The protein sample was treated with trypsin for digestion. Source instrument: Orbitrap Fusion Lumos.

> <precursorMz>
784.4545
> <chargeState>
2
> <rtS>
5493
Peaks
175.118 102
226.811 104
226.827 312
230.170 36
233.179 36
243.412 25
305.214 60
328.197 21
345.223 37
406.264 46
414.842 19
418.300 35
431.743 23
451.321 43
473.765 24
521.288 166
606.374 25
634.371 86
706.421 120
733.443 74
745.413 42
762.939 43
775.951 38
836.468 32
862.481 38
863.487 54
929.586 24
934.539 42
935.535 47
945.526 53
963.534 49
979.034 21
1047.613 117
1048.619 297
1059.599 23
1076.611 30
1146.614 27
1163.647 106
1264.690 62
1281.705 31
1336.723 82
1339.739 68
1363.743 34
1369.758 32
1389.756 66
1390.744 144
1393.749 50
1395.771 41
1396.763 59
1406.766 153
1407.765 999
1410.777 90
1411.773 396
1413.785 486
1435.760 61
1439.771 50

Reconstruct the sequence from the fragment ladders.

From precursor m/z 784.4545 and charge 2+, the neutral mass comes to 1566.894 Da.

With water plus a proton (19.018) as the starting point, the y ladder from the C-terminus reads:
y1 175.118: +156.100 = R
y3 345.223: +170.105 = possibly A + V, or G + L/I (order not shown)
y(n) 706.421: +361.198 = a gap, left open
y(n) 934.539: +228.118 = possibly D + L/I, or E + V (order not shown)
y(n) 1047.613: +113.074 = L/I
Last y ion to whole peptide (MH+): 520.29 = possibly C + L/I, or D + T, or E + S, after taking off the terminal +304.21 (order not shown)

With a proton (1.007) as the starting point, the b ladder from the N-terminus reads:
b1 406.264: +405.257 = T with the terminal +304.21
b2 521.288: +115.024 = D
b3 634.371: +113.083 = L/I
b4 733.443: +99.072 = V
b5 862.481: +129.038 = E
b6 963.534: +101.053 = T
b7 1076.611: +113.077 = L/I

The complement of y 345.223 lies 147.07 from b 1076.611: F

Putting the steps together: (+304.21)-TDLVETLF[170.105]R. This is not a full sequence. Any L could be I.

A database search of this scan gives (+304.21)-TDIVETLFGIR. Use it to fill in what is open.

Gap 170.105 -> GI (170.106)
The whole peptide comes to 1566.894 Da, against 1566.894 measured.

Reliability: 0.99
Peaks accounted for: 1048.619 -> a7+; 521.288 -> b2+; 706.421 -> y6+; 1047.613 -> y9+; 175.118 -> y1+; 634.371 -> b3+; 733.443 -> b4+; 305.214 -> tag ion; 945.526 -> b6-H2O+; 963.534 -> b6+; 935.535 -> a6+; 406.264 -> b1+; 934.539 -> y8+; 862.481 -> b5+; 345.223 -> y3+; 1076.611 -> b7+; 606.374 -> a3+; 328.197 -> y3-NH3+